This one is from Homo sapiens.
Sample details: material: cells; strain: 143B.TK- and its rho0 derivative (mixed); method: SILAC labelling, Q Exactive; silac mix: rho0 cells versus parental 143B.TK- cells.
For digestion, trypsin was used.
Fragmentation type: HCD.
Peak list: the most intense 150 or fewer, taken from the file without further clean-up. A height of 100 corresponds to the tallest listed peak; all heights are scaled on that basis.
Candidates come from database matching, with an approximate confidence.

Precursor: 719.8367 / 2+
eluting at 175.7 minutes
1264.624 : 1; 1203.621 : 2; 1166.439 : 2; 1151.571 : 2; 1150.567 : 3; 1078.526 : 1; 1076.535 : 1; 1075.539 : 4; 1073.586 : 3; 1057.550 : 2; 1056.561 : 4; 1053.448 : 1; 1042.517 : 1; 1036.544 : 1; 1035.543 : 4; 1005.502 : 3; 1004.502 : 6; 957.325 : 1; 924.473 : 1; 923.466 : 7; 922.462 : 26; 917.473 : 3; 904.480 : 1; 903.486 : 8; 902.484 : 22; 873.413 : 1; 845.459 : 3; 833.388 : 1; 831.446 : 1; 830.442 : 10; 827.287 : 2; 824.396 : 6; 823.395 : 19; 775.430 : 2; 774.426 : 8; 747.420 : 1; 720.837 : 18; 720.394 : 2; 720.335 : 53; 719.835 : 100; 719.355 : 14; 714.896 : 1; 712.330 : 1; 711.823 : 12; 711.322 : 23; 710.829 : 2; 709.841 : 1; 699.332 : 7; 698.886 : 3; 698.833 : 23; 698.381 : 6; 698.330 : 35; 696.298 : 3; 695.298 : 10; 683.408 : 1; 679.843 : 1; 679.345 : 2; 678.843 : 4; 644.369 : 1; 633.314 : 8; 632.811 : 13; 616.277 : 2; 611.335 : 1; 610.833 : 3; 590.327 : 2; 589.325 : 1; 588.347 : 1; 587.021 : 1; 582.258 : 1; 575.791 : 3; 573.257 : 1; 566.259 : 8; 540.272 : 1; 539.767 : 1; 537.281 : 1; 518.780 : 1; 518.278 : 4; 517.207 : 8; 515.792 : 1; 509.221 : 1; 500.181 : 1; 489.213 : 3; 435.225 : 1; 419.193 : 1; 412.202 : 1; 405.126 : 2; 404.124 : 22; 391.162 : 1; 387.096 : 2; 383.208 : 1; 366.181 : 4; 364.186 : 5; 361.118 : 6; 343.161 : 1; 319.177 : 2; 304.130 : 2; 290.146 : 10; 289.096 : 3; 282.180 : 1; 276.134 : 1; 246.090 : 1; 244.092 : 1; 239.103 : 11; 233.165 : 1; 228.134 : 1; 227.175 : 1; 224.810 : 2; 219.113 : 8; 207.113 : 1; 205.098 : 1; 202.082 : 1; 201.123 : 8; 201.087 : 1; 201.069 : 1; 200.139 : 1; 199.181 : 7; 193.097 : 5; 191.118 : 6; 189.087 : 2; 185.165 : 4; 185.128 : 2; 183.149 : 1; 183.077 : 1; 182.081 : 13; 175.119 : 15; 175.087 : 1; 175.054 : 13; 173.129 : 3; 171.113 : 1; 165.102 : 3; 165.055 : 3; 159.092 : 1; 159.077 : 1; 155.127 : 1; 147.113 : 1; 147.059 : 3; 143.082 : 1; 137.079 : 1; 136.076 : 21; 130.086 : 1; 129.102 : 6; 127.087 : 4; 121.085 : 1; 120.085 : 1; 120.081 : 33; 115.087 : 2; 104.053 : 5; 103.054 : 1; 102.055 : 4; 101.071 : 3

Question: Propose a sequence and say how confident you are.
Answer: [+43.0058]-MNDIVKEFEDR
Estimated confidence: 0.99
Lower-ranked matches: none found

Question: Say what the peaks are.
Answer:
719.835 → precursor++
720.335 → precursor++ isotope
120.081 → immonium F
922.462 → y7
711.322 → precursor-NH3++
404.124 → b3
823.395 → y6
720.837 → precursor++ 2nd isotope
175.119 → y1
632.811 → y10++
175.054 → b1
711.823 → precursor-NH3++ isotope
290.146 → y2
695.298 → y5
517.207 → b4
633.314 → y10++ isotope
566.259 → y4
923.466 → y7 isotope
824.396 → y6 isotope
104.053 → immonium M
518.278 → y8++
102.055 → immonium E
1035.543 → y8
696.298 → y5 isotope
147.059 → a1
489.213 → a4
1150.567 → y9
575.791 → y9++
289.096 → b2
405.126 → b3 isotope
710.829 → precursor-H2O++
1151.571 → y9 isotope
387.096 → b3-NH3
616.277 → b5
712.330 → precursor-NH3++ 2nd isotope
500.181 → b4-NH3
343.161 → internal NDI
412.202 → y6++
419.193 → y3
518.780 → y8++ isotope
121.085 → immonium F isotope
924.473 → y7 2nd isotope
1264.624 → y10
1036.544 → y8 isotope
873.413 → b7